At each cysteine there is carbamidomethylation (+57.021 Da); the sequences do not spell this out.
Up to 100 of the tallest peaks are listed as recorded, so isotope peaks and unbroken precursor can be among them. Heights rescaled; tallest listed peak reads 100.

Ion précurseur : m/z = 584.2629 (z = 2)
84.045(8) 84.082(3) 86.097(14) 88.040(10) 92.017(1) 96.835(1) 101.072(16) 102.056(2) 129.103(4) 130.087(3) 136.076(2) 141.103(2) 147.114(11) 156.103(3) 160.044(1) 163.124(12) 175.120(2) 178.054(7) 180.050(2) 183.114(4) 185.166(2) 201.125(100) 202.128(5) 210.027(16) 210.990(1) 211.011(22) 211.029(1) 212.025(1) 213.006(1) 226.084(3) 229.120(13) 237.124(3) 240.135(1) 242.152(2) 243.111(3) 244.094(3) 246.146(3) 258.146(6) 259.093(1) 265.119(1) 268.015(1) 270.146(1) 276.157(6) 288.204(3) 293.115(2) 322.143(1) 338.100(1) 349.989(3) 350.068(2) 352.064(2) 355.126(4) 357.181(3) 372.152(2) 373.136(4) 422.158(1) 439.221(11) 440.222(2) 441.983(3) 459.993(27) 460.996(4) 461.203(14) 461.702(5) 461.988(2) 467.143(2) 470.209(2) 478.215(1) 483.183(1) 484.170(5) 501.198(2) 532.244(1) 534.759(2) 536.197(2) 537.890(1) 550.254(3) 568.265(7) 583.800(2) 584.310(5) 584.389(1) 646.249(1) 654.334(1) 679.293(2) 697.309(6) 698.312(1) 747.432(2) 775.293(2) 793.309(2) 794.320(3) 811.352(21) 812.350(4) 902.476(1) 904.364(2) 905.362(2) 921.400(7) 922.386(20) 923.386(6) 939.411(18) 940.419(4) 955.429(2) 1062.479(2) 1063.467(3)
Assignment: DIQNEEYEK, firm, 99%
Calculated monoisotopic mass: 1166.5091 Da
Precursor error: +1.8 ppm
Share of listed intensity explained: 67%
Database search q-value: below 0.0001
Residues the ladder does not order: D1-I2
Assigned peaks: [(84.045, "immonium E-H2O"), (84.082, "immonium K-NH3"), (86.097, "immonium L/I"), (88.040, "a1"), (101.072, "immonium Q"), (102.056, "immonium E"), (129.103, "y1-H2O"), (130.087, "y1-NH3"), (136.076, "immonium Y"), (147.114, "y1"), (201.125, "a2"), (202.128, "a2 13C"), (226.084, "int. NE-H2O"), (229.120, "b2"), (242.152, "int. IQ"), (243.111, "int. QN"), (244.094, "int. NE"), (258.146, "y2-H2O"), (259.093, "int. EE"), (265.119, "int. EY-CO"), (276.157, "y2"), (293.115, "int. EY"), (355.126, "int. NEE-H2O"), (357.181, "b3"), (372.152, "int. QNE"), (373.136, "int. NEE"), (422.158, "int. EEY"), (439.221, "y3"), (440.222, "y3 13C"), (461.203, "y7-H2O++"), (461.702, "y7-H2O++ 13C"), (470.209, "y7++"), (501.198, "int. QNEE"), (550.254, "y4-H2O"), (568.265, "y4"), (679.293, "y5-H2O"), (697.309, "y5"), (698.312, "y5 13C"), (794.320, "y6-NH3"), (811.352, "y6"), (812.350, "y6 13C"), (921.400, "y7-H2O"), (922.386, "y7-NH3"), (923.386, "y7-NH3 13C"), (939.411, "y7"), (940.419, "y7 13C")]

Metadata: The protease used was trypsin. Instrument for these spectra: Q Exactive.